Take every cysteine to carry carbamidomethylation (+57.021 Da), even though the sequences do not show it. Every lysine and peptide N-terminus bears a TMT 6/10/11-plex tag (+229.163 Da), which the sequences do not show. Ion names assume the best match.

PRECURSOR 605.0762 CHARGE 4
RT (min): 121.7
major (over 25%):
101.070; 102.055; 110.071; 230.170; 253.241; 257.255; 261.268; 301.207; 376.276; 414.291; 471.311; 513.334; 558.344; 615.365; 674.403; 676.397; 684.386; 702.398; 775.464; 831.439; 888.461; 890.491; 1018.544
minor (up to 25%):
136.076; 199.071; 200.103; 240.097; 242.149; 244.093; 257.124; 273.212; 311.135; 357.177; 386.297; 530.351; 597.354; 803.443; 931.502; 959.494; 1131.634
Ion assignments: y1 +K (376.28); y2 +H (513.33); y3 +Y (676.40); y4 +V (775.46); y5 +D (890.49); y6 +Q (1018.54); y7 +L (1131.63); b1 +A (301.21); b2 +I (414.29); b3 +G (471.31); b4 +S (558.34); b5 +G (615.37); b6 +S (702.40); b7 +E (831.44); b8 +G (888.46); b9 +A (959.49); b5-H2O (597.35); b6-H2O (684.39); a1 (273.21); a2 (386.30); a4 (530.35); a6 (674.40); a7 (803.44); a9 (931.50); int(AQ) (200.10); int(LQ) (242.15); int(QD) (244.09); int(QQ) (257.12); int(LQD) (357.18); imm Q (101.07); imm E (102.06); imm H (110.07); imm Y (136.08); intact tag (230.17)
Match: AIGSGSEGAQQALQDVYHK (99%)
PTMs: only the fixed ones | Elemental formula: C99[13C]8H171N27[15N]2O34 | Intensity explained: 87% | Cleavages seen: 16 of 18 | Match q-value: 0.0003 | Measured neutral mass: 2416.276 Da

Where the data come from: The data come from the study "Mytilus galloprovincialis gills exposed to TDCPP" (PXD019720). The sample was taken from Mytilus galloprovincialis. Conditions of this sample: run type: fraction series; material: gills; mixed conditions: control, solvent control (acetone) and TDCPP 10 µg/L at 7 and 28 days; extract: high pH reversed-phase peptide fraction; fraction: fraction 6. The protease used was trypsin. Tandem mass spectra were obtained on LTQ Orbitrap Elite.